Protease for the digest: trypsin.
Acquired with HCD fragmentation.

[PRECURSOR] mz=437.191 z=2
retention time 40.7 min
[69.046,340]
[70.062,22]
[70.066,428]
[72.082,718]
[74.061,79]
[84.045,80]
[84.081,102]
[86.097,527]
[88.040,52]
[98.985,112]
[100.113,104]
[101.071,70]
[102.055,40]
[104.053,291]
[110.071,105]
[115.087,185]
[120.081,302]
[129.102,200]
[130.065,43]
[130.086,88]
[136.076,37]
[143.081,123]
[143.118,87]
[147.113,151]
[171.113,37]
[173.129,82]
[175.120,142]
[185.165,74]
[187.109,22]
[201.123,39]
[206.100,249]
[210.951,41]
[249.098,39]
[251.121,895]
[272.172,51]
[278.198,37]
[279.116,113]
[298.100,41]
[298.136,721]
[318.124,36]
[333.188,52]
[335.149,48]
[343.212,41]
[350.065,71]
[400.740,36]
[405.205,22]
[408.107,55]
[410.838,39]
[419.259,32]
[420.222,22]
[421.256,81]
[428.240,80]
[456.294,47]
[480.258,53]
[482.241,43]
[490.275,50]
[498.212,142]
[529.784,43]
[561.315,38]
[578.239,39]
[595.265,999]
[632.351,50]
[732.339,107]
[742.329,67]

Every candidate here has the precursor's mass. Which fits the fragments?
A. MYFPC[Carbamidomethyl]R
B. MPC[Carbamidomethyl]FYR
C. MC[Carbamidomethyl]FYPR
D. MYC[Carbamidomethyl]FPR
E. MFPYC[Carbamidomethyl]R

Option E. b and y ions that find a matching peak: 3 for A, 2 for B, 3 for C, 3 for D and 7 for E.

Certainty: secure, 98%
Peak annotations: 175.12 (y1); 335.15 (y2); 498.21 (y3); 595.27 (y4); 298.14 (y4^2); 742.33 (y5); 279.12 (b2); 318.12 (y2-NH3); 578.24 (y4-NH3); 251.12 (a2); 70.07 (Imm-P); 104.05 (Imm-M); 120.08 (Imm-F); 136.08 (Imm-Y)